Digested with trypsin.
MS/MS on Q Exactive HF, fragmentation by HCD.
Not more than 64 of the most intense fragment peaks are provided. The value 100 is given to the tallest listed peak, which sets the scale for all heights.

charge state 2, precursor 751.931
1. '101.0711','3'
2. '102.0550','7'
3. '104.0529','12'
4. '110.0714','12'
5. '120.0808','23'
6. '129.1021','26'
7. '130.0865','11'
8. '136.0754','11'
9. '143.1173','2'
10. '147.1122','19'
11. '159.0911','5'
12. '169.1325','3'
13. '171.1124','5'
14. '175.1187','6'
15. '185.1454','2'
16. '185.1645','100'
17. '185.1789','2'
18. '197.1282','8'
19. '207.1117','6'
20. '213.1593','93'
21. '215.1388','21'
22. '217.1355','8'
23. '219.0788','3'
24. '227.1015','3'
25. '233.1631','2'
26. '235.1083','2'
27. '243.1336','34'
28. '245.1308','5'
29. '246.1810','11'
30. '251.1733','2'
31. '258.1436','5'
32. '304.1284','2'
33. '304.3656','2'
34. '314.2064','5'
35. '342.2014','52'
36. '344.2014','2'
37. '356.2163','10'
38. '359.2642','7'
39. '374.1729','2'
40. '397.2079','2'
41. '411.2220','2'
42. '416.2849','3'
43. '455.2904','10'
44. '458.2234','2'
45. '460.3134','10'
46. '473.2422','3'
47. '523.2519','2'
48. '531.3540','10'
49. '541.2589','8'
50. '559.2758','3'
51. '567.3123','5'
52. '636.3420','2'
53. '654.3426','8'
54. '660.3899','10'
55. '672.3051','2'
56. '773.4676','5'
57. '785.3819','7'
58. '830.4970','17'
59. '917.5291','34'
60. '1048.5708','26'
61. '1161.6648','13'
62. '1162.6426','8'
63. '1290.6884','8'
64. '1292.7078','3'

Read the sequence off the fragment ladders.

The precursor at m/z 751.931, charge 2+, has a neutral mass of 1501.847 Da.

The y series goes from the C-terminus, and its starting value is water plus a proton (19.018):
y1 147.1122: +128.0944 = K
y2 246.1810: +99.0688 = V
y3 359.2642: +113.0832 = L/I
y4 460.3134: +101.0492 = T
y5 531.3540: +71.0406 = A
y6 660.3899: +129.0359 = E
y7 773.4676: +113.0777 = L/I
y8 830.4970: +57.0294 = G
y9 917.5291: +87.0321 = S
y10 1048.5708: +131.0417 = M
y11 1161.6648: +113.0940 = L/I
y12 1290.6884: +129.0236 = E
Beyond the last y ion, up to the whole peptide (MH+): 212.17 = tentatively L/I + V, order unknown

b fragments, read from the N-terminus, starting with one proton (1.007):
b2 213.1593: +212.1520 = tentatively L/I + V, order unknown
b3 342.2014: +129.0421 = E
b4 455.2904: +113.0890 = L/I

These steps get as far as <gap 212.1520>ELMSGLEATLVK, leaving the gaps open. Leu and Ile weigh the same, so both are written L.

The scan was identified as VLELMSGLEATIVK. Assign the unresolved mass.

Gap 212.1520 -> VL (212.152)
Total: 1501.843 Da calculated, 1501.847 Da from the precursor.

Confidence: almost certain
Peak annotations: {"102.0550": "imm(E)", "104.0529": "imm(M)", "129.1021": "y1-H2O", "130.0865": "y1-NH3", "143.1173": "internal-GL-CO", "147.1122": "y1", "171.1124": "internal-GL", "185.1645": "a2", "197.1282": "internal-TI-H2O", "213.1593": "b2", "215.1388": "internal-TI", "217.1355": "internal-LM-CO", "219.0788": "internal-MS", "243.1336": "internal-LE", "245.1308": "internal-LM", "246.1810": "y2", "258.1436": "internal-SGL", "314.2064": "a3", "342.2014": "b3", "356.2163": "internal-LEL", "359.2642": "y3", "374.1729": "internal-ELM", "455.2904": "b4", "460.3134": "y4", "531.3540": "y5", "660.3899": "y6", "773.4676": "y7", "830.4970": "y8", "917.5291": "y9", "1048.5708": "y10", "1161.6648": "y11", "1290.6884": "y12"}